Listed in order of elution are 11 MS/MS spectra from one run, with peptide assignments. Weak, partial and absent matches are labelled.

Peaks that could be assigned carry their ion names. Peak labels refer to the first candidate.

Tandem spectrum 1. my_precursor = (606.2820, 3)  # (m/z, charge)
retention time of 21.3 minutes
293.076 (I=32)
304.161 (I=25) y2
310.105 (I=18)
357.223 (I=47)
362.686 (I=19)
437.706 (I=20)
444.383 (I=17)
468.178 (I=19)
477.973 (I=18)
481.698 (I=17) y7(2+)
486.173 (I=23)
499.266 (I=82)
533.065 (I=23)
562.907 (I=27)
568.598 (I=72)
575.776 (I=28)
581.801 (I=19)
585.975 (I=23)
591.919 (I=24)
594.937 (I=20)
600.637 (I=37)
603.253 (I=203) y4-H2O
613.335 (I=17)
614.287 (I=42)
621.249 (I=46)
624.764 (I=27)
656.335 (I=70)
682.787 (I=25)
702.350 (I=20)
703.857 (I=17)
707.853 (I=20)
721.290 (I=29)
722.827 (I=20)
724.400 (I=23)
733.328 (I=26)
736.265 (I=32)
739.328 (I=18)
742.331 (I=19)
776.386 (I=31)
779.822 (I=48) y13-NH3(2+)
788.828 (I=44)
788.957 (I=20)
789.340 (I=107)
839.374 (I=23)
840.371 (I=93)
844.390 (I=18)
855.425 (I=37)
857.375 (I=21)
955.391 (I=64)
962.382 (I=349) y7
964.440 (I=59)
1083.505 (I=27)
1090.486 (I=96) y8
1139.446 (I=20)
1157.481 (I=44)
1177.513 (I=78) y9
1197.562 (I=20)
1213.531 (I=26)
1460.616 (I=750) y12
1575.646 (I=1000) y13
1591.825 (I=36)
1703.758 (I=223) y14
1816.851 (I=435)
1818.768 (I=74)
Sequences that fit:
- IKDPDASKPEDW[Oxidation]DER - 30%
- other - 70%

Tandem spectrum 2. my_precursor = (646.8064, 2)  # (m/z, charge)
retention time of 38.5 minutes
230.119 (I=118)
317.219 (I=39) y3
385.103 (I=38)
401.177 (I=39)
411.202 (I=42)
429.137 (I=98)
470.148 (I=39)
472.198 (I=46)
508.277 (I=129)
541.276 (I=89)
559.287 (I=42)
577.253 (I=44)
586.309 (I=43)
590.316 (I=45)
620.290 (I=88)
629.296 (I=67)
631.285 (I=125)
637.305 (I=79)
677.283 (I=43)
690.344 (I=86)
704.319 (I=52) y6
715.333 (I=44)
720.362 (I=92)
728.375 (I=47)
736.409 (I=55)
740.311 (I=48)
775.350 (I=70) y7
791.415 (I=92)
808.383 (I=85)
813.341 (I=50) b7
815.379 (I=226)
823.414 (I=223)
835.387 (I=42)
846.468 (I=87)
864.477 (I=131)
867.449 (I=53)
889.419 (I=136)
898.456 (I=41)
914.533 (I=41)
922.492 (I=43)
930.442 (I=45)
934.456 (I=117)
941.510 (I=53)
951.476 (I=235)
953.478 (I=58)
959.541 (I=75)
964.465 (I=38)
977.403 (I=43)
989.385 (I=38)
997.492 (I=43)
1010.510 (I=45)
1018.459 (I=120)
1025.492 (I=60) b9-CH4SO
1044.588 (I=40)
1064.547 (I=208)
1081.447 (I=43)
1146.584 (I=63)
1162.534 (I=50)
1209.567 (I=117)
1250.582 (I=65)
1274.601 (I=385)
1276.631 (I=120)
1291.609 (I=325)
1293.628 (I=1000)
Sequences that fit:
- M[Oxidation]KEIAEAYLGK plus an aluminium ion in place of three protons (+23.958 Da), site not determined - 40%
- other - 60%

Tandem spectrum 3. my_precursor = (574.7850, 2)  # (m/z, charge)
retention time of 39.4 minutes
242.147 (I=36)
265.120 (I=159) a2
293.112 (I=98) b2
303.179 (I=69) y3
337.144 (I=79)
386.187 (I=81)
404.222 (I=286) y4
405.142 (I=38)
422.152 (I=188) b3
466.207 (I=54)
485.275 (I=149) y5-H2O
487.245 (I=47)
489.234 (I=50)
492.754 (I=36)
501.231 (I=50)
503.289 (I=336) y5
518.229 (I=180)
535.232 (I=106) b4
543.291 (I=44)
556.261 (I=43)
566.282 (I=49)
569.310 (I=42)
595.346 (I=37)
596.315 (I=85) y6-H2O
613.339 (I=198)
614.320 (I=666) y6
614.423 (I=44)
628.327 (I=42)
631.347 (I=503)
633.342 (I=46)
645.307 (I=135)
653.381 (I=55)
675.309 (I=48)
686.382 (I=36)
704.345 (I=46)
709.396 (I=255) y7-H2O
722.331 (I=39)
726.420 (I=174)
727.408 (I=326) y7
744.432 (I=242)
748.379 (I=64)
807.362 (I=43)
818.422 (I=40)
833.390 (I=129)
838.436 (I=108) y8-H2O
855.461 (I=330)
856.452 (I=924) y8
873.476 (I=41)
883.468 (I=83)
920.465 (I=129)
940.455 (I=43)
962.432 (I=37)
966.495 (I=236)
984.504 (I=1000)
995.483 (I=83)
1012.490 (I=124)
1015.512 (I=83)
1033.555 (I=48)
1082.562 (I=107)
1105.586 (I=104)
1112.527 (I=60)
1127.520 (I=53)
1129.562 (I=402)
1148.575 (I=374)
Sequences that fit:
- YEELQ[Ammonia-loss]VTAGR - 70%
- other - 30%

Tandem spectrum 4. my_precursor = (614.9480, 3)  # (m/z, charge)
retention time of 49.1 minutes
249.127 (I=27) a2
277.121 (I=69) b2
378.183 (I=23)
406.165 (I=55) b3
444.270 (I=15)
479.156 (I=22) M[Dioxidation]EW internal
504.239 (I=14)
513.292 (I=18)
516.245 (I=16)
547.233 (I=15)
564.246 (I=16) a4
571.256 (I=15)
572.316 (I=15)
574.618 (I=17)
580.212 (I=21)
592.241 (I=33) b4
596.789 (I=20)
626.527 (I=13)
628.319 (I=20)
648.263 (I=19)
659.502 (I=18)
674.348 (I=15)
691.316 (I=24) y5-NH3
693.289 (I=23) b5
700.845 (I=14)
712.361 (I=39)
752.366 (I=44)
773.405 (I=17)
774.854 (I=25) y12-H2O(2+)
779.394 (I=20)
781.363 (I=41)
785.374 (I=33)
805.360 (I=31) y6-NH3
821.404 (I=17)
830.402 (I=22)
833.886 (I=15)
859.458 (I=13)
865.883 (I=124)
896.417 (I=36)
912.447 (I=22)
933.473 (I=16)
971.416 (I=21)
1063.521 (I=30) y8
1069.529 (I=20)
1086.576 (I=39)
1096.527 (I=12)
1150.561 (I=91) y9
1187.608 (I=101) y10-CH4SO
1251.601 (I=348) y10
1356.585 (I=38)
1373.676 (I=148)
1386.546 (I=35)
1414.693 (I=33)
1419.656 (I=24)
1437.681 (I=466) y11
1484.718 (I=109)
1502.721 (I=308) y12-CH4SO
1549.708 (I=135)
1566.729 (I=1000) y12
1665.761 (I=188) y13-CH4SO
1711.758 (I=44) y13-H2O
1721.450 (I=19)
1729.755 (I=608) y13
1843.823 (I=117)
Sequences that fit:
- LM[Dioxidation]EWTSLQNM[Oxidation]RETR - 40%
- other - 60%

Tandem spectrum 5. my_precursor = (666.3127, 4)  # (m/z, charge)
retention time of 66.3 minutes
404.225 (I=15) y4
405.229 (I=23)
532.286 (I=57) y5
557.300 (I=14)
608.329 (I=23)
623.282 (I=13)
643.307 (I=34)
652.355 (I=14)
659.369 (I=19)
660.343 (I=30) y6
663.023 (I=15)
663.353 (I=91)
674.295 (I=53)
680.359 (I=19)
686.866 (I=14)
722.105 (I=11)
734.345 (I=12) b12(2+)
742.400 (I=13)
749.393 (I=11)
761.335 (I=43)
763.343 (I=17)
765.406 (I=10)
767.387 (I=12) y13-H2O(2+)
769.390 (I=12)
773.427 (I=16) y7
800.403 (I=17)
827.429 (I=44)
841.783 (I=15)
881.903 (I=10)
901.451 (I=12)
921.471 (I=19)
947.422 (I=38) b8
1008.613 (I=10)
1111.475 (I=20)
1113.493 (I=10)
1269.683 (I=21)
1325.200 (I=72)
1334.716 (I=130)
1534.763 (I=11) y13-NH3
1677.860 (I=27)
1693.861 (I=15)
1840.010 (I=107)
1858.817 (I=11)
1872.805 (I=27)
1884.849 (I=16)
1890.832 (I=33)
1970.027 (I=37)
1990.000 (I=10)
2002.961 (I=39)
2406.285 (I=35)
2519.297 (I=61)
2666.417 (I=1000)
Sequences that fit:
- SRTEAESWYQTKYEELQQTAGR picked at isotope +1 - 75%
- SRTEAESWYQ[Deamidated]TKYEELQQTAGR - 5%
- other - 20%

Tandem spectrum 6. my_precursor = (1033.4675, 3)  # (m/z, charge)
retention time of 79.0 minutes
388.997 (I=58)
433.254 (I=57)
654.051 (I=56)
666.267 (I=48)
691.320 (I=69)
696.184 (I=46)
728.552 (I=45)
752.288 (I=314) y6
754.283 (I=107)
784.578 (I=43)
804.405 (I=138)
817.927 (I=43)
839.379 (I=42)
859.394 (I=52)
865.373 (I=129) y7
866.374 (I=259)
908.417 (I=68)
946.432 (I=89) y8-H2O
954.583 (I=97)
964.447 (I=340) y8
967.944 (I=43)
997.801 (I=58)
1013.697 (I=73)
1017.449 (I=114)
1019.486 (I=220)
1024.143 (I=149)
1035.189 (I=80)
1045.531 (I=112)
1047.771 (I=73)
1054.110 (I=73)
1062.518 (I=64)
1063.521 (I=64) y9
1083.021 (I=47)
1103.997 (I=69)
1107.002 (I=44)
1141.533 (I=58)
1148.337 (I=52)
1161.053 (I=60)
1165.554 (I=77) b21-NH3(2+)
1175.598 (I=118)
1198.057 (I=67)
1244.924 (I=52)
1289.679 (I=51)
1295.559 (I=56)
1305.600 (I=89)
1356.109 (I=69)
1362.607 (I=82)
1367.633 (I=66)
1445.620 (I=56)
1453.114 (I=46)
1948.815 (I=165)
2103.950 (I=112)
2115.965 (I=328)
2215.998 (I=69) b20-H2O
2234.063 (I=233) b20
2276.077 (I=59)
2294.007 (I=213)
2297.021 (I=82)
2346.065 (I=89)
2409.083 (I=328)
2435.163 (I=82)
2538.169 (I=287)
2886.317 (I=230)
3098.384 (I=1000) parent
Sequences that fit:
- [Formyl]-TLYDAELSQMQSHISDTSVVLSM[Oxidation]DNNR - 10%
- TLYDAELSQMQSHISDTS[Formyl]VVLSM[Oxidation]DNNR - 5%
- TLYDAELSQMQSHIS[Formyl]DTSVVLSM[Oxidation]DNNR - 5%
- TLYDAELSQMQSHISDT[Formyl]SVVLSM[Oxidation]DNNR - 5%
- other - 75%
The fragments leave the site open.

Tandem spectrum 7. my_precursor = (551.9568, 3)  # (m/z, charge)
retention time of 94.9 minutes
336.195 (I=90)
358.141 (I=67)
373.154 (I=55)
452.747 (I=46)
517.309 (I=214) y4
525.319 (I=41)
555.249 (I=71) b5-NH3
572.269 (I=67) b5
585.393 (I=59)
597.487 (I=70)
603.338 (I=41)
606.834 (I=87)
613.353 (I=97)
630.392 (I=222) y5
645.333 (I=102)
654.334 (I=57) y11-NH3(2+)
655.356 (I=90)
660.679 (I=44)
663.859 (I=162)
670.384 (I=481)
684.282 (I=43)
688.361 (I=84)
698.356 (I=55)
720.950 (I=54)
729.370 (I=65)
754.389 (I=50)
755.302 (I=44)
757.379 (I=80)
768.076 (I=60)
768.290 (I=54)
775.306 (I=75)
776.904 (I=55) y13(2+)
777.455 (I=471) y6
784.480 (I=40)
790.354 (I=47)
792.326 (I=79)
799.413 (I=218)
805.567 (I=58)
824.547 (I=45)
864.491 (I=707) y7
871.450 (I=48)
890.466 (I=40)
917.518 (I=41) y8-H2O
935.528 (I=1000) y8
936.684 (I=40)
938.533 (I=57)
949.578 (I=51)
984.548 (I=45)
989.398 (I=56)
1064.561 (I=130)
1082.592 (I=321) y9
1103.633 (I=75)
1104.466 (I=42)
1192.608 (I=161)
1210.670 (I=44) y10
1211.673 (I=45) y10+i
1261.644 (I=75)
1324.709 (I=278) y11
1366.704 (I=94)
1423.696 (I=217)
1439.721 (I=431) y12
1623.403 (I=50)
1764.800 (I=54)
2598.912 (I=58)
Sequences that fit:
- TLN[Deamidated]NQFASFIDKVR - 80%
- TLNN[Deamidated]QFASFIDKVR - 15%
The fragments leave the site open.

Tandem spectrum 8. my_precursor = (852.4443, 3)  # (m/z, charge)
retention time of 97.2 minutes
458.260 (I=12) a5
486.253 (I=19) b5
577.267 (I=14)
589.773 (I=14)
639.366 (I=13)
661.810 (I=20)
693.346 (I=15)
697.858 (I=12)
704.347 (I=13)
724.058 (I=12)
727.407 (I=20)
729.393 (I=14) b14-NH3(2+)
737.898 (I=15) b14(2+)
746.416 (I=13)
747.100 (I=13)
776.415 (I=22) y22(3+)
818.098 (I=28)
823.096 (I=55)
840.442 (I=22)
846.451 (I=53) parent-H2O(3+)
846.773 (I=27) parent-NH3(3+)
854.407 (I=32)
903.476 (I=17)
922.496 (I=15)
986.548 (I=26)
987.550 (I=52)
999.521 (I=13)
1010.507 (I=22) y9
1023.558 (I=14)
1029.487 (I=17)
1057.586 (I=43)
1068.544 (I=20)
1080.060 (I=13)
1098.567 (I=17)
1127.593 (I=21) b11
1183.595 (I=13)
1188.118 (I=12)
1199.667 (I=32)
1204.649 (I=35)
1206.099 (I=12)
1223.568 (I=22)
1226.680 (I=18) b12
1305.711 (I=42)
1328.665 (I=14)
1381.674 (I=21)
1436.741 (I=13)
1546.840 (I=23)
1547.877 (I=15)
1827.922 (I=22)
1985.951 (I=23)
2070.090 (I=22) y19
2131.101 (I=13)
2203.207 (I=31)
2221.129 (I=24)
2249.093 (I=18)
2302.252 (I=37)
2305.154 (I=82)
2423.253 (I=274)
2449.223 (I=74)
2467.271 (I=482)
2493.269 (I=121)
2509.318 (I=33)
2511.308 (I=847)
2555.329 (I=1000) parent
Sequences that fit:
- VETGVLKPGM[Oxidation]VVTFAPVNVTTEVK and an aluminium ion in place of three protons (+23.958 Da), position not fixed by the fragments - 20%
- VETGVLKP[Oxidation]GMVVTFAPVNVTTEVK, carrying an aluminium ion in place of three protons (+23.958 Da) at an undetermined site - 10%
- other - 70%
The fragments leave the site open.

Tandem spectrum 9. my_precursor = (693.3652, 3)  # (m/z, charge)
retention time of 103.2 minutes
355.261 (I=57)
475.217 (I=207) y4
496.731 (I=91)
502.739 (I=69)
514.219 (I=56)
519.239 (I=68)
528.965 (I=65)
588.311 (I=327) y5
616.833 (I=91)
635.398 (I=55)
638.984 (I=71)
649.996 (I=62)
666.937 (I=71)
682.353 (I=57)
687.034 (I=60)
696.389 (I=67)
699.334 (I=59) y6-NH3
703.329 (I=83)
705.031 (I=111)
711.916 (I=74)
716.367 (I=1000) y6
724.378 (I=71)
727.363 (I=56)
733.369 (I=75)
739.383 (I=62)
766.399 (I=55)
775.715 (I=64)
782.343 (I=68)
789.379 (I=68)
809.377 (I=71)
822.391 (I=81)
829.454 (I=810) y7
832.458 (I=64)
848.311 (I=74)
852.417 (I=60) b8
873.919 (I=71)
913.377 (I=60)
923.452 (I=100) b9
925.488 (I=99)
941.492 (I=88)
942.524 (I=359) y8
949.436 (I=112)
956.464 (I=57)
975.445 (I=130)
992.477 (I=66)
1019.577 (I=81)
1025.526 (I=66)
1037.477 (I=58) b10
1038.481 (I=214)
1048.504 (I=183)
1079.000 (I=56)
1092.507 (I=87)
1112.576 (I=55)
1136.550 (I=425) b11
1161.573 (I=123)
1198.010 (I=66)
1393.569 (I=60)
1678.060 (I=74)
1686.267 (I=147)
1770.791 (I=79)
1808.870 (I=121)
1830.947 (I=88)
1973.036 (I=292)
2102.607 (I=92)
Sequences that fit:
- ILTATVDNANVLLQIDNAR with an aluminium ion in place of three protons (+23.958 Da) (unlocalised) - 40%
- other - 60%

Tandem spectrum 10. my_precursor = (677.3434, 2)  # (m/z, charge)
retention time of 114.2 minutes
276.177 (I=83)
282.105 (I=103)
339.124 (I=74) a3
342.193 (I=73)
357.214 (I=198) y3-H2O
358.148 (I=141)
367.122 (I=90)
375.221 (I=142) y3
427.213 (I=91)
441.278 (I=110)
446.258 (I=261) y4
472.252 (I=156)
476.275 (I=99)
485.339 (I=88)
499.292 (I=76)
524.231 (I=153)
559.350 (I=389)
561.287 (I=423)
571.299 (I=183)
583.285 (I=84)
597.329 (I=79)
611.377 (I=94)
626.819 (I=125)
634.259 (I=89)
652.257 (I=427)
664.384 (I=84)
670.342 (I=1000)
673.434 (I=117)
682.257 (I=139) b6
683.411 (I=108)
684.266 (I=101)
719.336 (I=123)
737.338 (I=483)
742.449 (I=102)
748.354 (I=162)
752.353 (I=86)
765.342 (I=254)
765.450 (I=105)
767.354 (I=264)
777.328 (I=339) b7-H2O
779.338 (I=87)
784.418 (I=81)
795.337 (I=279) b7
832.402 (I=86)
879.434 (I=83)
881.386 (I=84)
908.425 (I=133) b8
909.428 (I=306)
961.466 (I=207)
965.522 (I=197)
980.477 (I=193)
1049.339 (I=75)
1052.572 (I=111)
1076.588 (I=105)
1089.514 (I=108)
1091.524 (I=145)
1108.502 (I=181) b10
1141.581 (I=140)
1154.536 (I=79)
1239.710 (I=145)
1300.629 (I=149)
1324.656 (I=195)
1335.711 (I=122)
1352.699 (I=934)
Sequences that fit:
- NLDLDSIIAEVK + an aluminium ion in place of three protons (+23.958 Da) (site open) - 90%

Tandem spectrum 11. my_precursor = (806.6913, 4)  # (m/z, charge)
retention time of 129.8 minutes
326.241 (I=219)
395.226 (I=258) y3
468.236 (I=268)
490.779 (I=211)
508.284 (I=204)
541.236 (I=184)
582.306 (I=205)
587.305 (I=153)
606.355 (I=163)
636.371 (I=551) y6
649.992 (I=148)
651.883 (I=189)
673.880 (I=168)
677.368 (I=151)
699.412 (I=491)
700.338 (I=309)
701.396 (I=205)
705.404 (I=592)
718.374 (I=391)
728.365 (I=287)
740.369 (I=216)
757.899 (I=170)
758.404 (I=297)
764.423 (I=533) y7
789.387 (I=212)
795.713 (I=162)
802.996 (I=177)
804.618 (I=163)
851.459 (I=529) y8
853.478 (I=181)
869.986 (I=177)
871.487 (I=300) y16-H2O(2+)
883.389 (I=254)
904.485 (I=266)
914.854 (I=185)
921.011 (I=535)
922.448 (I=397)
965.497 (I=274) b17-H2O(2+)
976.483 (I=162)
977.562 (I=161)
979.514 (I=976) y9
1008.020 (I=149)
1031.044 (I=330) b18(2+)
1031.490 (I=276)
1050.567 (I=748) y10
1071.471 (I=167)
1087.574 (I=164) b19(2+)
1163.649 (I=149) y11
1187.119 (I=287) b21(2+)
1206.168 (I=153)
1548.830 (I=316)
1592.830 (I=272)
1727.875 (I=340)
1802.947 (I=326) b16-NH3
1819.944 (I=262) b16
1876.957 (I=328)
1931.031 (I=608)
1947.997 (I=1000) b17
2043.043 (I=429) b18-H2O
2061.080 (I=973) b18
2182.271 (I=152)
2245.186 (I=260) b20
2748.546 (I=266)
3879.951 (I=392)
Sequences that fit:
- EVN[Deamidated]GIPVEDKRPEEIIQILAQSQGAITFK - 75%
- other - 25%

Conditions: The analysed material came from Homo sapiens. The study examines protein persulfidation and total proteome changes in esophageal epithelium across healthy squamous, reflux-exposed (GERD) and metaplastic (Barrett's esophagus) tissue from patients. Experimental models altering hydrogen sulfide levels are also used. Experimental condition: material: esophageal biopsy. The peptides result from digestion with trypsin. The measurements were made on timsTOF Pro 2.